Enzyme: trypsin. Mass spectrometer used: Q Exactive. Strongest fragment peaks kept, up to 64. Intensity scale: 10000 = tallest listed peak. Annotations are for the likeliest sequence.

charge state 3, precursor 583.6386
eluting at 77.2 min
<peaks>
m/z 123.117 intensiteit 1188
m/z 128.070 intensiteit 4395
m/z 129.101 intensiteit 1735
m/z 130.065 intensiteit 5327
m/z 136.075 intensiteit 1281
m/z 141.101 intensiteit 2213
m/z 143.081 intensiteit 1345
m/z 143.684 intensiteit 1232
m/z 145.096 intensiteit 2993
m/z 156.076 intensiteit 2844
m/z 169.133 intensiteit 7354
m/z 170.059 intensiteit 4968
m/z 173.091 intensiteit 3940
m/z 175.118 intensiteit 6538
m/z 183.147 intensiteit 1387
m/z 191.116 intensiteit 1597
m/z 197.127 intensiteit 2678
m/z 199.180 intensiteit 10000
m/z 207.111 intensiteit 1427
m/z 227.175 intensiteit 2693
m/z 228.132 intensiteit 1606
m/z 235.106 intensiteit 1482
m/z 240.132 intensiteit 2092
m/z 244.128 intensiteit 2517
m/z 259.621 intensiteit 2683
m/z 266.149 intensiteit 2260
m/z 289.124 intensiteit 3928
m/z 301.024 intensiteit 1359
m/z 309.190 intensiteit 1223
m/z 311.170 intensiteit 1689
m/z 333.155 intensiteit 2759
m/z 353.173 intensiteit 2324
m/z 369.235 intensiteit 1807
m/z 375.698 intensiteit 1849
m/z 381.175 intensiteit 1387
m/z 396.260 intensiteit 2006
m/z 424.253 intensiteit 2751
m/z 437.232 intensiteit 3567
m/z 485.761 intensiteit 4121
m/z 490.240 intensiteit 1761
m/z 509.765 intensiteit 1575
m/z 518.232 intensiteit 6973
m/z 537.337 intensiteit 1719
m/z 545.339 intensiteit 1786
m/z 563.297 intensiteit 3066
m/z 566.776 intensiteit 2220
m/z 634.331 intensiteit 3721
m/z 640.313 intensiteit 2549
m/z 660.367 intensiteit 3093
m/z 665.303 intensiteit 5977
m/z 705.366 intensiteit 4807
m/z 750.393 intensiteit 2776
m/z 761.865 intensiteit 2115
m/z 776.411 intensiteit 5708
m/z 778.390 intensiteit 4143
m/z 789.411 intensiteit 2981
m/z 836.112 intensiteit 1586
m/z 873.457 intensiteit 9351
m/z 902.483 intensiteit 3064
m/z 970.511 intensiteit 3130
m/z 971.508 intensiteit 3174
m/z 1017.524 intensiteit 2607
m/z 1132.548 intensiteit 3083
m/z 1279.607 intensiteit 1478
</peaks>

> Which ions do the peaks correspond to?
175.12: y1 +R
545.34: y4 +KIE
660.37: y5 +D
789.41: y6 +E
902.48: y7 +L
1017.52: y8 +D
1132.55: y9 +D
566.78: y9++
1279.61: y10 +F
640.31: y10++
761.87: y13++ +TAA
227.18: b2 +IL
199.18: a2
244.13: internal TAA

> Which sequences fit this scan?
ILTAAFDDLEDKIER - 99%

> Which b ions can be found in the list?
b2.